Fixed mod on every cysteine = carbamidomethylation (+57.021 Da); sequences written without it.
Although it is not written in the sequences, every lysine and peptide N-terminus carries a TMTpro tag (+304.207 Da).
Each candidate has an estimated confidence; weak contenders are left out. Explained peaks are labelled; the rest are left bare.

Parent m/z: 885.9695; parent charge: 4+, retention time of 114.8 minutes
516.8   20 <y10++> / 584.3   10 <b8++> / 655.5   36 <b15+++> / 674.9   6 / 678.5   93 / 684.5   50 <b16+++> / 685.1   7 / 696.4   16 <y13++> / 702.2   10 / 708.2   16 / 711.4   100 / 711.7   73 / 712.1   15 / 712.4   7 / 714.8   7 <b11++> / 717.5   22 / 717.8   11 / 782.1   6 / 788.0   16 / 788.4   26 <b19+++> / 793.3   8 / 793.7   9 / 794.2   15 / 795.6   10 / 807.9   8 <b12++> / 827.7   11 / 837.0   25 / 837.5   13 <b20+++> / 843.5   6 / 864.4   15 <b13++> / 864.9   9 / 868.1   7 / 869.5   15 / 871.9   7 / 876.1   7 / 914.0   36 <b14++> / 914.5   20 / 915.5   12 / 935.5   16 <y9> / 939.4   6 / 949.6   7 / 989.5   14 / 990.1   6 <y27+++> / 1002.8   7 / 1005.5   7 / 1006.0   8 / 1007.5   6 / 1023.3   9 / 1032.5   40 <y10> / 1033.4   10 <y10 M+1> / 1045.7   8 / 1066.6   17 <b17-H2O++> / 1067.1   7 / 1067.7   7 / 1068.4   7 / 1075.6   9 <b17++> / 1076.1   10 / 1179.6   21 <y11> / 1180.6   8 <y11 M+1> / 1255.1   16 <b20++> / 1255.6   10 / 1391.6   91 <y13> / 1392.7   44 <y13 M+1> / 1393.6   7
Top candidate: GVLLLDHDGGFWLVHSVPDFPPLASSAAYR
Estimated confidence: 0.99
Formula: C160[13C]7H247N39[15N]2O44
Theoretical neutral mass: 3539.8526 Da
Precursor mass error: -1.0 ppm
Cleavages seen: 12 of 29
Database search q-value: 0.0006
Order taken from the database: G1-L3, L4-D8, G9-F11, P18-D19, P22-R30

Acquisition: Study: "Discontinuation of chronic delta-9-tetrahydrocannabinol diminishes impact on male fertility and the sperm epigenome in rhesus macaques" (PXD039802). The biological material was derived from Macaca mulatta. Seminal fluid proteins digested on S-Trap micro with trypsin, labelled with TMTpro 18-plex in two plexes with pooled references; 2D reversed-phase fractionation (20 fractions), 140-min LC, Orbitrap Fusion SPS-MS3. Sample details: run type: fraction series; material: seminal fluid; mixed conditions: pre-THC, moderate THC, heavy THC and post-discontinuation samples plus pooled reference. Peptides were generated by digestion with trypsin. What were the spectra measured on? Orbitrap Fusion. Fragment masses are of low resolution, good to about 0.5 m/z.